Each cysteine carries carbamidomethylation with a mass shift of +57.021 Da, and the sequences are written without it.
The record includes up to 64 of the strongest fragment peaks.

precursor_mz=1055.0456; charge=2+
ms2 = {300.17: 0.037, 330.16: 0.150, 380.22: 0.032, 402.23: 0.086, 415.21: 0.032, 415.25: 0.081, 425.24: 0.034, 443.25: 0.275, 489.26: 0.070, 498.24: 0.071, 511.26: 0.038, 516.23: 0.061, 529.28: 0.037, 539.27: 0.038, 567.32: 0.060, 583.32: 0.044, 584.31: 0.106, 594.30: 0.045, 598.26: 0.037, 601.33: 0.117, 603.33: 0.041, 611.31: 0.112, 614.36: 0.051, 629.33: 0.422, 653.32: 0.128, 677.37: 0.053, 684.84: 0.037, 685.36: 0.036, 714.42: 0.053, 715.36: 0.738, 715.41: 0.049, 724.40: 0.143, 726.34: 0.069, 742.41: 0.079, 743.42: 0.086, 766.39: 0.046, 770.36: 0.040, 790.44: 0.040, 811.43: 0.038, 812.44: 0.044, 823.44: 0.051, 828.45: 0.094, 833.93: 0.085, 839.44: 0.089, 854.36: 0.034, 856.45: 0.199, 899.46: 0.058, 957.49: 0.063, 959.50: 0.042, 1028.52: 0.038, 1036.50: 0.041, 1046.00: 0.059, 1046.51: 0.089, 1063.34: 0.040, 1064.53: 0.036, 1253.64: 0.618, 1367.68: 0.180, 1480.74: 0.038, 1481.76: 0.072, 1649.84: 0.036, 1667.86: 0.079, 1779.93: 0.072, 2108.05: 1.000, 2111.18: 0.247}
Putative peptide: ESLLWINPQAELPESPSAK [confident]
Calculated monoisotopic mass: 2108.0790 Da | Error: -1.1 ppm | Share of listed intensity explained: 57% | Cleavages seen: 11 of 18 | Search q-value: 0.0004 | Protein: Spermatogenesis associated 31 subfamily D, member 1C (Spata31d1c, E9QAF1) | Protein positions: 596-614 | Protein's organism: Mus musculus | Precursor neutral mass: 2108.077 Da | Residues the ladder does not order: E1-L3, P8-Q9, P13-E14, P16-K19
Peak labels:
330.16: b3
402.23: y4
415.25: a4
425.24: b4-H2O
443.25: b4
489.26: y5
511.26: internal-WINP
601.33: a5
611.31: b5-H2O
629.33: b5
714.42: a6
715.36: y7
724.40: b6-H2O
742.41: b6
811.43: y8-NH3
828.45: y8
833.93: y15^2+
839.44: b7-NH3
856.45: b7
957.49: y9
1028.52: y10
1046.51: p-NH3^2+
1064.53: b9-NH3
1253.64: y12
1367.68: y13
1480.74: y14
1649.84: y15-NH3
1779.93: y16

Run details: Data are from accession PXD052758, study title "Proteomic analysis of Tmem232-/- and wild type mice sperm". The sample was taken from Mus musculus. Sample conditions: material: sperm from caudal epididymis; time: 8 weeks old; multiplexed genotypes: Tmem232 knockout and wild type. The peptides come from proteins digested with trypsin. Instrument = timsTOF Pro. Fragment m/z values are singly charged equivalents where a charge could be assigned, and as recorded otherwise.